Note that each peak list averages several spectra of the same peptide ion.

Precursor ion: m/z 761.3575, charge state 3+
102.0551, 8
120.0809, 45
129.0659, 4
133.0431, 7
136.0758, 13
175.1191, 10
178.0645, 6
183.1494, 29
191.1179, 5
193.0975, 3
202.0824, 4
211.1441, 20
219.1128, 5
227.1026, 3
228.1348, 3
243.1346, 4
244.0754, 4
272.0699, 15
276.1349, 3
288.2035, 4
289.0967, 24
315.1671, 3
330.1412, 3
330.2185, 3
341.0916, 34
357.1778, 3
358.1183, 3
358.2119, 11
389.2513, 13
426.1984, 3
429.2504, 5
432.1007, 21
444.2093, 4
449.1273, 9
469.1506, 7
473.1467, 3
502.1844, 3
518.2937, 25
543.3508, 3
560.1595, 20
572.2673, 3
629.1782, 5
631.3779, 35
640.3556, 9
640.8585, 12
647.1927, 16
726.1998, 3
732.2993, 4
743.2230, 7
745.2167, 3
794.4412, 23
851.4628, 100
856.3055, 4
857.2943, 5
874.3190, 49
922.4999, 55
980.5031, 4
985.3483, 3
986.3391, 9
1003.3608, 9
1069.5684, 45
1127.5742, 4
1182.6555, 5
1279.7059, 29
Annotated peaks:
175.1191,y1
288.2035,y2
389.2513,y3
518.2937,y4
631.3779,y5
794.4412,y6
851.4628,y7
922.4999,y8
1069.5684,y9
1182.6555,y10
1279.7059,y11
640.3556,y11++
272.0699,b2
432.1007,b3
560.1595,b4
647.1927,b5
874.3190,b7
1003.3608,b8
629.1782,b5-H2O
743.2230,b6-H2O
856.3055,b7-H2O
857.2943,b7-NH3
985.3483,b8-H2O
986.3391,b8-NH3
244.0754,a2
129.0659,AG internal
183.1494,PL-CO internal
191.1179,FA-CO internal
202.0824,SN internal
211.1441,PL internal
219.1128,FA internal
227.1026,EP internal
228.1348,NL internal
243.1346,LE internal
276.1349,FAG internal
289.0967,C(cam)Q internal
315.1671,SNL internal
330.1412,QSN internal
357.1778,NLE internal
358.2119,PLF internal
429.2504,PLFA internal
444.2093,SNLE internal
449.1273,C(cam)C(cam)Q internal
102.0551,imm. E
120.0809,imm. F
133.0431,imm. C(cam)
136.0758,imm. Y
640.8585,y11++ M+1
Candidate sequences:
* E(pyro)C(cam)C(cam)QSNLEPLFAGYIETLR (high, 99%)
PTMs: cyclisation to pyroglutamate on E1, carbamidomethylation on C2 and carbamidomethylation on C3
Share of listed intensity explained: 90%
Bond coverage: 16 of 18
Source protein: Keratin, type II cuticular Hb3 (KRT83, P78385)
Position in protein: 150-168
Species: Homo sapiens
Order taken from the database: E1-C2, N6-L7

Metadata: The origin of the sample is Homo sapiens. The experiment used HCD for fragmentation.